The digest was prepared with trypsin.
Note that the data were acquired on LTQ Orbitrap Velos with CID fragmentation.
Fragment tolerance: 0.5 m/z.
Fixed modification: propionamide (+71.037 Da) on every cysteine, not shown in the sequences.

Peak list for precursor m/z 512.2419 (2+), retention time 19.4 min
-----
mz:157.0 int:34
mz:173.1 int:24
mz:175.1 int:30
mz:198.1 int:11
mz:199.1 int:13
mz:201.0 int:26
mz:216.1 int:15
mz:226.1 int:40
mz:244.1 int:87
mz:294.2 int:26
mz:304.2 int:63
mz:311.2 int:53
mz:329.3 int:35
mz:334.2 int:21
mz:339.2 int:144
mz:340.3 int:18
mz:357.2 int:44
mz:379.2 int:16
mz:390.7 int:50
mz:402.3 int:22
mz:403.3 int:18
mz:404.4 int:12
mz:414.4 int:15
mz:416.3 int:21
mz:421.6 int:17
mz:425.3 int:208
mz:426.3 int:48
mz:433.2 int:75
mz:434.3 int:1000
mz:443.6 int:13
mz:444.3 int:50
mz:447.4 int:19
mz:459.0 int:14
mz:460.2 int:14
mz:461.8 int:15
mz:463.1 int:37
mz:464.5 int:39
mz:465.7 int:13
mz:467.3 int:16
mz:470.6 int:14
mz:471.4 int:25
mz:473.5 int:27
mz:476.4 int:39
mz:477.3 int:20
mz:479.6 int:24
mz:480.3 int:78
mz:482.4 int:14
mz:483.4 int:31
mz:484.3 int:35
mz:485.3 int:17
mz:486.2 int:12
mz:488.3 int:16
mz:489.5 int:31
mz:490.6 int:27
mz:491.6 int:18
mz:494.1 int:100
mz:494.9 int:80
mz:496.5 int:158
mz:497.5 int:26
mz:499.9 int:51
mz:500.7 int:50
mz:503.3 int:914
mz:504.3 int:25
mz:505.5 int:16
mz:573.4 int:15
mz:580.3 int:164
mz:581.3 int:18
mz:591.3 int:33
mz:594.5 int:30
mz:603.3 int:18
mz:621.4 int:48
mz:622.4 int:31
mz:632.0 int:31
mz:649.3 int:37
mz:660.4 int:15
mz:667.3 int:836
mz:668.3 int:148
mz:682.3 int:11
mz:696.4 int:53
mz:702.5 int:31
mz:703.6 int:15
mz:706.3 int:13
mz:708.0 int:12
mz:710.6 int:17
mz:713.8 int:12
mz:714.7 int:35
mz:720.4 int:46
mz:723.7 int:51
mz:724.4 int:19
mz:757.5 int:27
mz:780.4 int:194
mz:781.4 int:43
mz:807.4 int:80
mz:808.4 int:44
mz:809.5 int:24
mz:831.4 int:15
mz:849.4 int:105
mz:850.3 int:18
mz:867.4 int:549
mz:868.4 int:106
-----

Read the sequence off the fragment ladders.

Precursor m/z = 512.2419, charge = 2+, neutral mass = 1022.469 Da.

y-ion ladder, read starting at the C-terminus, from H2O plus a proton (19.018):
y1 175.1: +156.1 = R
y2 304.2: +129.1 = E
y3 433.2: +129.0 = E
y4 580.3: +147.1 = perhaps F, or M(+15.99)
y5 667.3: +87.0 = S
y6 780.4: +113.1 = L/I
y7 867.4: +87.0 = S
From the final y ion to the full peptide (MH+): 156.1 = a gap, perhaps R, or G + V

b series, N-terminal end first, starting from the mass of a proton (1.007):
b(n) 157.0: +156.0 = a gap, perhaps R, or G + V
b(n) 244.1: +87.1 = S
b(n) 357.2: +113.1 = L/I
b(n) 444.3: +87.1 = S
b(n) 591.3: +147.0 = perhaps F, or M(+15.99)
b(n) 720.4: +129.1 = E
b(n) 849.4: +129.0 = E
Gap from the last b ion to MH+ - H2O: 156.1 = R

Combined: [156.0 Da]SLS[147.0 Da]EER. These steps give only the mass of each gap. L is written for L/I.

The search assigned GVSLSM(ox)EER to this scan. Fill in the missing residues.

156.0 Da is GV, whose residues add up to 156.090.
147.0 Da is M(ox), whose residues add up to 147.035.
Calculated mass 1022.470 Da; observed 1022.469 Da.

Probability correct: 99%
Matched peaks: y1 at 175.1, y2 at 304.2, y3 at 433.2, y4 at 580.3, y5 at 667.3, y6 at 780.4, y7 at 867.4, y7 2+ at 434.3, b2 at 157.0, b3 at 244.1, b4 at 357.2, b5 at 444.3, b6 at 591.3, b7 at 720.4, b8 at 849.4, y5-H2O at 649.3, y7-H2O 2+ at 425.3, b3-H2O at 226.1, b4-H2O at 339.2, a4 at 329.3, prec-H2O 2+ at 503.3, y4 13C at 581.3, y5 13C at 668.3, y6 13C at 781.4, b8 13C at 850.3, y7 13C at 868.4